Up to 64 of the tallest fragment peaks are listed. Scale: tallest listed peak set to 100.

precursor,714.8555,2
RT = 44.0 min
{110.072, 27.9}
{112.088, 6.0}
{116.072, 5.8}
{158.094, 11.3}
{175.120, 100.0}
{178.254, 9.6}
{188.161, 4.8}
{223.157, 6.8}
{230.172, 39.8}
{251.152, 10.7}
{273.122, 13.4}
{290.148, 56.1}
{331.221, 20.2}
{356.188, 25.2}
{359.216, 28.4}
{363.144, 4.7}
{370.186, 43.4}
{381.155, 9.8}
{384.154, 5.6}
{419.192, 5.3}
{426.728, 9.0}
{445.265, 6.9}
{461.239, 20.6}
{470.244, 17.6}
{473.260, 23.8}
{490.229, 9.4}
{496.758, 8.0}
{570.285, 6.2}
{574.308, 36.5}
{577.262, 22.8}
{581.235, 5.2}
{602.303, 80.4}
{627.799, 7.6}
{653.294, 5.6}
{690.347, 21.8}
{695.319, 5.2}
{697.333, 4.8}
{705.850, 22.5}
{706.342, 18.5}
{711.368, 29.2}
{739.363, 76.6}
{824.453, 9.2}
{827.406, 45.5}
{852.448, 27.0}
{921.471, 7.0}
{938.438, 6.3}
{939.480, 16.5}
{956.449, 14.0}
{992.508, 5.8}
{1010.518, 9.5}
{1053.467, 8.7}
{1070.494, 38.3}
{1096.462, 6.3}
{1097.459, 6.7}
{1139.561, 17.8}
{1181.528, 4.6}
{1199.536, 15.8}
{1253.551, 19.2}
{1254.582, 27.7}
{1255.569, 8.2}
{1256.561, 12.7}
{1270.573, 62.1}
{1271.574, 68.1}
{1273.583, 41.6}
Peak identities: y1 (175.120), y2 (290.148), y3 (419.192), y4 (490.229), y5 (577.262), y6 (690.347), y7 (827.406), y8 (956.449), y9 (1070.494), b1 (359.216), b2 (473.260), b3 (602.303), b4 (739.363), b5 (852.448), b5++ (426.728), b6 (939.480), b6++ (470.244), b7 (1010.518), b8 (1139.561), b8++ (570.285), b9 (1254.582), b9++ (627.799), y1-NH3 (158.094), y2-NH3 (273.122), y8-H2O (938.438), y9-NH3 (1053.467), b6-H2O (921.471), b6-H2O++ (461.239), b7-H2O (992.508), b7-H2O++ (496.758), a1 (331.221), a2 (445.265), a3 (574.308), a4 (711.368), a5 (824.453), precursor-H2O++ (705.850), precursor-NH3++ (706.342), HL-CO internal (223.157), HL internal (251.152), NEH-H2O internal (363.144), NEH internal (381.155), imm. H (110.072), imm. R-NH3 (112.088), cleaved tag (230.172)
Matches:
1) [TMT6plex]-ENEHLSAEDR, near certain, 99%
Mods: a TMT 6/10/11-plex tag on the N-terminus
Explained intensity: 73%
Backbone bonds with an ion: 9 of 9
Source protein: Methyl-accepting chemotaxis sensory transducer (Dhaf_4430, B8FVN3)
Protein positions: 79-88
Organism: Desulfitobacterium hafniense
Observed mass: 1427.696 Da
Order not fixed by the main ion series: none

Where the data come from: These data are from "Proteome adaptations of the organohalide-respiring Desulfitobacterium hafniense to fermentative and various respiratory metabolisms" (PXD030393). The sample under study is from Desulfitobacterium hafniense DCB-2. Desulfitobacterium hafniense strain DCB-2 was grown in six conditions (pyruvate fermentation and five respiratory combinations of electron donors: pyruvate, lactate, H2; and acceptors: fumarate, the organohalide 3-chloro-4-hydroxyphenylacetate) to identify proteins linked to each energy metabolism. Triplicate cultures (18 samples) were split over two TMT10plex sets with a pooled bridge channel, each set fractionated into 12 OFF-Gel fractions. The sample: strain: DCB-2; material: cells; extract: OFF-Gel peptide fraction; fraction: 01. Proteins were subjected to digestion with trypsin. Spectra from Orbitrap Fusion Lumos, fragmentation method HCD.